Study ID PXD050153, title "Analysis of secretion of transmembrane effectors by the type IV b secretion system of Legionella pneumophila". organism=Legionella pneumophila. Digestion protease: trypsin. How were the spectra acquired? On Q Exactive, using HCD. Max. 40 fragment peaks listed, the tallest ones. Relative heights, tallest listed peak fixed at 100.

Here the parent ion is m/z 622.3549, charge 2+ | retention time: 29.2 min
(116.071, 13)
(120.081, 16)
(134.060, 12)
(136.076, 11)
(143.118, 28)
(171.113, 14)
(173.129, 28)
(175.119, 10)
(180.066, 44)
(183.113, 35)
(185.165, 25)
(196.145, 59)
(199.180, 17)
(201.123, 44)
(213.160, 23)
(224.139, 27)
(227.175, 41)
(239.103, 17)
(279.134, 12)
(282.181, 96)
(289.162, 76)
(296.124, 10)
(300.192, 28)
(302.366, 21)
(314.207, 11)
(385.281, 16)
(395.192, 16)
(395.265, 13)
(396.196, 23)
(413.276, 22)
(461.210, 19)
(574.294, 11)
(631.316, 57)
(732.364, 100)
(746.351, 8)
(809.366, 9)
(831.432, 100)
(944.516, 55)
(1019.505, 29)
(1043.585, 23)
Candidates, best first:
1. VTVIVTGLGDNR 99%
Modified residues: none; Elemental formula: C53H94N16O18; Error: +1.6 ppm; Matched intensity: 68%; Bond coverage: 9 of 11; From protein: Cell division protein FtsZ (ftsZ, A0A2S6EV62); Protein positions: 311-322; Taxon: Legionella pneumophila; Measured neutral mass: 1242.695 Da; Residues the ladder does not order: V1-T2, G9-D10
Explained peaks:
* 175.12 = y1
* 289.16 = y2
* 461.21 = y4
* 574.29 = y5
* 631.32 = y6
* 732.36 = y7
* 831.43 = y8
* 944.52 = y9
* 1043.59 = y10
* 201.12 = b2
* 300.19 = b3
* 413.28 = b4
* 183.11 = b2-18
* 282.18 = b3-18
* 395.27 = b4-18
* 173.13 = a2
* 385.28 = a4
* 143.12 = int(GL-28)
* 171.11 = int(GL)
* 185.17 = int(VI-28)
* 213.16 = int(VI)
* 314.21 = int(TVI)